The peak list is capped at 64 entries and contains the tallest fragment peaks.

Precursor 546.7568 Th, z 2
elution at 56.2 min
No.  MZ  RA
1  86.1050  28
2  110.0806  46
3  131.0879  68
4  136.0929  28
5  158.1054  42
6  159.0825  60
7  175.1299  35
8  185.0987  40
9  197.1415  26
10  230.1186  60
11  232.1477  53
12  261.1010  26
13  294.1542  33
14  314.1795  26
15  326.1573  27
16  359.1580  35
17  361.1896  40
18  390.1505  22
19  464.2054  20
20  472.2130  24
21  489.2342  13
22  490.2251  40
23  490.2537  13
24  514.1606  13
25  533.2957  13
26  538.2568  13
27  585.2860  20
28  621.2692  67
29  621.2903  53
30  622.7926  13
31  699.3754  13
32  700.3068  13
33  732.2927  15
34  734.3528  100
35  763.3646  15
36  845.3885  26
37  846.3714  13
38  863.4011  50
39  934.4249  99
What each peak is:
mz,ion
361.1896,y3
490.2251,y4
621.2692,y5
734.3528,y6
863.4011,y7
934.4249,y8
230.1186,b3
359.1580,b4
472.2130,y4-H2O
845.3885,y7-H2O
846.3714,y7-NH3
Possible peptides:
- SAAELMQ(+0.98)EGR (confidence 0.98)
Modified residues: deamidation on Q7 | Theoretical neutral mass: 1091.4917 Da | Explained intensity: 41% | Source protein: Urease subunit alpha (ureA, Q93NJ0) | Taxon: Helicobacter pylori | Measured neutral mass: 1091.499 Da

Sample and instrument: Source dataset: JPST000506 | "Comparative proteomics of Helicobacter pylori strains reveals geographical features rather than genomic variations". The sample: organism: Helicobacter pylori. Enzyme used for proteolysis: trypsin.